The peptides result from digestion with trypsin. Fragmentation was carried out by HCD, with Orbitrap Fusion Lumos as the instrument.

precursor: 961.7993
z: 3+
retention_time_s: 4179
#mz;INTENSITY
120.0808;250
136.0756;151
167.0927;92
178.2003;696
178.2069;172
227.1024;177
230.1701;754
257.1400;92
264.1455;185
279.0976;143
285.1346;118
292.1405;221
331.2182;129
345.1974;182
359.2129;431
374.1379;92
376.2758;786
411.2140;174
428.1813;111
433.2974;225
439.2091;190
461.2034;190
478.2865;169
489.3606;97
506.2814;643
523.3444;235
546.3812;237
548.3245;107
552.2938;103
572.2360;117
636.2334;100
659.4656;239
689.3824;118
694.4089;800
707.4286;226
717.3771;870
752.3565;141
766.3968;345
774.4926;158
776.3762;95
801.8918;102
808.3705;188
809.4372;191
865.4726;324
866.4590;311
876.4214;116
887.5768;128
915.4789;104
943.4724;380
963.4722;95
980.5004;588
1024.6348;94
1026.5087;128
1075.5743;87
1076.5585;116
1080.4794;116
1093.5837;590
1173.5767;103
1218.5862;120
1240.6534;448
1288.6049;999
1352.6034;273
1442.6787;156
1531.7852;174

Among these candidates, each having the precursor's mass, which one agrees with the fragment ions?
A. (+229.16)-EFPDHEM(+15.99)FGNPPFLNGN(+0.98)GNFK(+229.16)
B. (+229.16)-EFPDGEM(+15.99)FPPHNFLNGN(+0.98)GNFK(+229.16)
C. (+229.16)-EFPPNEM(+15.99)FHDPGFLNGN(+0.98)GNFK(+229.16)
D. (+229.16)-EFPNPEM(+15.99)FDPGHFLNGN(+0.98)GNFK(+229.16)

Final answer: D, (+229.16)-EFPNPEM(+15.99)FDPGHFLNGN(+0.98)GNFK(+229.16). Matched b and y ions: 10 for A, 10 for B, 11 for C and 15 for D.

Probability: 98%
Fragment matches: Imm-F at 120.0808, int PE at 227.1024, tag ion at 230.1701, int HF-CO at 257.1400, int HF at 285.1346, int PGH at 292.1405, a1 at 331.2182, b1 at 359.2129, int PEM(+15.99) at 374.1379, y1 at 376.2758, int PGHF at 439.2091, a2 at 478.2865, b2 at 506.2814, y2 at 523.3444, int PGHFL at 552.2938, int PEM(+15.99)FD at 636.2334, a4 at 689.3824, y4 at 694.4089, b4 at 717.3771, y12++ at 766.3968, y5 at 809.4372, y6 at 866.4590, a6 at 915.4789, b6 at 943.4724, y7-NH3 at 963.4722, y7 at 980.5004, b7-CH4SO at 1026.5087, y8-NH3 at 1076.5585, y8 at 1093.5837, b8-CH4SO at 1173.5767, y9 at 1240.6534, b9-CH4SO at 1288.6049, b9 at 1352.6034, b11-CH4SO at 1442.6787, y12 at 1531.7852